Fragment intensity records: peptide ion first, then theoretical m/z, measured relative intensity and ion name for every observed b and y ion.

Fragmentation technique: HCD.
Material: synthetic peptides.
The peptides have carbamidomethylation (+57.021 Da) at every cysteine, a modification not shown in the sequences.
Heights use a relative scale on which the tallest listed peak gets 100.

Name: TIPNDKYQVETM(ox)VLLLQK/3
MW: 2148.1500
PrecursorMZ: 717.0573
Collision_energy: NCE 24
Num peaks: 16
147.11 3 y(1)
215.14 18 b(2)
275.17 2 y(2)
388.26 3 y(3)
481.29 3 y(8)(2+)
501.34 3 y(4)
614.42 5 y(5)
713.49 3 y(6)
860.53 3 y(7)
862.47 2 y(14)(2+)
919.49 2 y(15)(2+)
960.48 2 b(8)
961.58 5 y(8)
968.02 100 y(16)(2+)
1090.62 3 y(9)
1189.69 2 y(10)

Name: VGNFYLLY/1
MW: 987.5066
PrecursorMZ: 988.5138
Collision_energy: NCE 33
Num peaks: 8
157.10 11 b(2)
182.08 8 y(1)
271.14 100 b(3)
295.17 38 y(2)
418.21 55 b(4)
581.27 50 b(5)
694.36 38 b(6)
807.44 8 b(7)

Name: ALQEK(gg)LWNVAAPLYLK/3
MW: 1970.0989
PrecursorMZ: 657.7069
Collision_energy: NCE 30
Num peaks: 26
147.11 8 y(1)
185.13 27 b(2)
260.20 8 y(2)
313.19 11 b(3)
317.20 10 y(5)(2+)
352.72 2 y(6)(2+)
423.26 12 y(3)
442.23 5 b(4)
492.27 3 b(7)(2+)
536.34 2 y(4)
549.29 9 b(8)(2+)
598.82 4 b(9)(2+)
633.40 65 y(5)
684.37 6 b(5)
704.43 46 y(6)
775.47 100 y(7)
797.45 13 b(6)
829.97 3 y(13)(2+)
856.46 2 b(14)(2+)
874.54 24 y(8)
894.00 2 y(14)(2+)
983.53 4 b(7)
988.58 22 y(9)
1097.57 6 b(8)
1174.66 7 y(10)
1287.75 2 y(11)

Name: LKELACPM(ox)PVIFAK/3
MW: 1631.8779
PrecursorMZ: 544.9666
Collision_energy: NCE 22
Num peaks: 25
147.11 1 y(1)
218.15 1 y(2)
242.19 9 b(2)
337.72 13 y(6)(2+)
358.19 12 b(6)(2+)
365.22 5 y(3)
371.23 3 b(3)
406.72 11 b(7)(2+)
459.76 100 y(8)(2+)
478.30 7 y(4)
480.24 40 b(8)(2+)
484.31 8 b(4)
539.77 33 y(9)(2+)
555.35 15 b(5)
575.29 7 y(10)(2+)
577.37 2 y(5)
578.30 2 b(10)(2+)
631.84 2 y(11)(2+)
674.42 98 y(6)
696.36 8 y(12)(2+)
715.38 40 b(6)
760.40 6 y(13)(2+)
821.46 4 y(7)
918.51 25 y(8)
959.47 5 b(8)

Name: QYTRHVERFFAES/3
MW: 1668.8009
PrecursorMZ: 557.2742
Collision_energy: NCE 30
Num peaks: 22
106.05 83 y(1)
235.09 7 y(2)
292.13 3 b(2)
306.13 3 y(3)
343.67 6 b(5)(2+)
393.21 1 b(6)(2+)
492.74 1 y(8)(2+)
535.78 7 b(8)(2+)
549.28 6 b(4)
561.27 3 y(9)(2+)
609.31 4 b(9)(2+)
639.32 6 y(10)(2+)
682.85 21 b(10)(2+)
686.34 13 b(5)
689.85 63 y(11)(2+)
718.37 56 b(11)(2+)
756.37 6 y(6)
771.38 40 y(12)(2+)
782.89 100 b(12)(2+)
885.41 16 y(7)
984.48 9 y(8)
1121.54 3 y(9)

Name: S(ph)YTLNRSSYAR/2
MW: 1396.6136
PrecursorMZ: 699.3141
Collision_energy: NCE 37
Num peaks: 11
175.12 37 y(1)
246.16 4 y(2)
370.20 3 y(6)(2+)
409.22 4 y(3)
427.22 5 y(7)(2+)
483.76 7 y(8)(2+)
496.25 9 y(4)
534.28 10 y(9)(2+)
583.28 21 y(5)
615.81 100 y(10)(2+)
853.43 1 y(7)

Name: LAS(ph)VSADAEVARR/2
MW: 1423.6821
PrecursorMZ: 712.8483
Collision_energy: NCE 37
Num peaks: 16
175.12 79 y(1)
185.13 14 b(2)
351.21 100 y(6)(2+)
352.13 5 b(3)
402.26 9 y(3)
408.72 12 y(7)(2+)
444.24 12 y(8)(2+)
487.75 34 y(9)(2+)
501.33 21 y(4)
537.29 46 y(10)(2+)
630.37 6 y(5)
701.41 66 y(6)
816.43 12 y(7)
887.47 17 y(8)
974.50 45 y(9)
1073.57 9 y(10)

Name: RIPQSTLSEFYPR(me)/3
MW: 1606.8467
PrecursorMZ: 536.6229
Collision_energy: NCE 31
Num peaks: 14
189.13 19 y(1)
248.16 9 b(4)(2+)
270.19 18 b(2)
286.19 40 y(2)
449.25 38 y(3)
495.30 29 b(4)
582.34 8 b(5)
596.32 77 y(4)
683.38 63 b(6)
725.36 34 y(5)
796.47 18 b(7)
812.39 100 y(6)
925.48 17 y(7)
1012.54 10 b(9)

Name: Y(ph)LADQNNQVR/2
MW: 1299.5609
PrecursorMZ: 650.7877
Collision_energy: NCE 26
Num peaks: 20
175.12 24 y(1)
274.19 18 y(2)
357.12 75 b(2)
379.70 4 y(6)(2+)
402.25 12 y(3)
428.16 22 b(3)
437.21 4 y(7)(2+)
472.73 23 y(8)(2+)
516.29 17 y(4)
529.27 16 y(9)(2+)
543.19 11 b(4)
630.33 35 y(5)
671.24 7 b(5)
758.39 34 y(6)
785.29 4 b(6)
873.42 78 y(7)
899.33 3 b(7)
944.45 100 y(8)
1027.39 4 b(8)
1126.46 4 b(9)

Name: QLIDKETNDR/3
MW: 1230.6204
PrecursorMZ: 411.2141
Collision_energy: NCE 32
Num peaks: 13
175.12 50 y(1)
242.15 2 b(2)
253.12 2 y(4)(2+)
290.15 13 y(2)
381.69 34 y(6)(2+)
404.19 35 y(3)
439.20 44 y(7)(2+)
495.75 17 y(8)(2+)
505.24 100 y(4)
552.29 3 y(9)(2+)
634.28 83 y(5)
762.37 19 y(6)
877.40 22 y(7)

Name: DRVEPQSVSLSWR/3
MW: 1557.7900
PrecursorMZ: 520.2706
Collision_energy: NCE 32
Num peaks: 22
175.12 7 y(1)
250.63 1 b(4)(2+)
272.14 3 b(2)
299.15 3 b(5)(2+)
361.20 5 y(2)
363.18 6 b(6)(2+)
371.20 4 b(3)
406.70 8 b(7)(2+)
448.23 30 y(3)
499.75 2 b(9)(2+)
500.25 57 b(4)
530.28 1 y(9)(2+)
561.31 21 y(4)
597.30 6 b(5)
648.35 100 y(5)
725.36 17 b(6)
747.41 15 y(6)
812.39 19 b(7)
834.45 25 y(7)
911.46 3 b(8)
962.51 1 y(8)
998.49 1 b(9)

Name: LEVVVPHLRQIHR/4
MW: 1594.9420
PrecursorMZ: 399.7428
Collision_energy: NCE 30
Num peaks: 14
175.12 16 y(1)
243.13 9 b(2)
312.18 2 y(2)
320.53 3 y(7)(3+)
352.88 13 y(8)(3+)
385.90 2 y(9)(3+)
411.76 6 y(6)(2+)
425.26 3 y(3)
480.29 10 y(7)(2+)
528.81 100 y(8)(2+)
553.32 2 y(4)
578.35 46 y(9)(2+)
627.88 46 y(10)(2+)
677.41 2 y(11)(2+)

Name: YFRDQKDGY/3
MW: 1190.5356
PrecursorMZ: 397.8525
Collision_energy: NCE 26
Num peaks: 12
182.08 8 y(1)
239.10 5 y(2)
291.64 1 b(4)(2+)
441.21 16 y(7)(2+)
477.23 1 b(7)(2+)
482.22 3 y(4)
505.74 9 b(8)(2+)
514.74 100 y(8)(2+)
582.27 2 b(4)
610.28 1 y(5)
710.33 1 b(5)
725.31 1 y(6)